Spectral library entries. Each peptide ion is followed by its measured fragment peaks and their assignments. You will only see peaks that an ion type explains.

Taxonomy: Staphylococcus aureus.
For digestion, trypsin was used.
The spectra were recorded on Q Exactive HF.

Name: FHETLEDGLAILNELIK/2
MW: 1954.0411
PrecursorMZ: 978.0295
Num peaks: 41
147.113 10 y1
213.087 4 internal ET-H2O
226.082 4 internal NE-H2O
228.135 8 internal LN
231.098 4 internal ET
242.150 3 internal GLA
243.134 5 internal LE
244.093 8 internal NE
249.098 4 internal HE-H2O
257.140 17 a2
260.197 9 y2
267.109 11 internal HE
285.135 100 b2
357.177 22 internal LNE
373.282 5 y3
414.177 40 b3
470.261 14 internal ILNE
497.215 9 b4-H2O
502.325 6 y4
515.225 10 b4
557.265 3 b10++
600.310 4 a5
610.298 7 b5-H2O
616.366 12 y5
628.310 5 b5
729.450 14 y6
757.352 6 b6
842.536 6 y7
872.374 5 b7
913.572 7 y8
929.400 7 b8
1042.481 8 b9
1083.677 10 y10
1095.513 5 b10-H2O
1113.522 20 b10
1198.713 6 y11
1226.606 8 b11
1327.751 7 y12
1440.829 4 y13
1541.882 6 y14
1670.917 5 y15
Certainty: 0.99

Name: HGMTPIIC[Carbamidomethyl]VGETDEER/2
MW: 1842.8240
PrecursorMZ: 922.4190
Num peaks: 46
158.093 3 y1-NH3
167.093 14 a2
175.119 22 y1
183.149 10 internal PI-CO
189.069 4 internal GM
195.088 97 b2
211.144 10 internal PI
298.133 3 a3
304.162 24 y2
308.118 68 b3-H2O
312.192 3 internal TPI
324.228 5 internal PII
326.128 39 b3
399.181 7 a4
409.165 57 b4-H2O
415.194 3 y3-H2O
427.176 28 b4
433.204 33 y3
484.259 4 internal PIIC[Carbamidomethyl]
506.218 2 b5-H2O
548.230 3 y4
583.327 3 internal PIIC[Carbamidomethyl]V
609.318 6 a6
619.303 3 b6-H2O
637.312 9 b6
649.279 15 y5
709.335 3 y12++
722.402 5 a7
732.385 3 b7-H2O
750.396 5 b7
778.320 4 y6
818.318 2 y7-NH3
835.343 25 y7
913.414 6 p-H2O++
934.411 14 y8
1077.416 5 y9-NH3
1094.442 35 y9
1207.526 29 y10
1320.610 10 y11
1399.651 3 y12-H2O
1400.643 5 y12-NH3
1417.663 100 y12
1500.702 3 y13-H2O
1518.711 20 y13
1649.751 15 y14
1706.773 19 y15
Certainty: 0.99

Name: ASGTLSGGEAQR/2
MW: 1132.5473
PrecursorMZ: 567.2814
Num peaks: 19
86.097 21 immonium L/I
112.087 7 immonium R-NH3
131.082 18 a2
141.066 7 b2-H2O
158.093 22 y1-NH3
159.077 19 b2
175.119 67 y1
198.088 11 b3-H2O
228.098 12 internal SGT-H2O
246.109 6 internal SGT
286.151 5 y2-NH3
299.135 16 b4-H2O
317.146 9 b4
374.215 14 y3
560.280 10 y5
617.301 42 y6
704.333 100 y7
817.417 27 y8
975.488 6 y10
Certainty: 0.99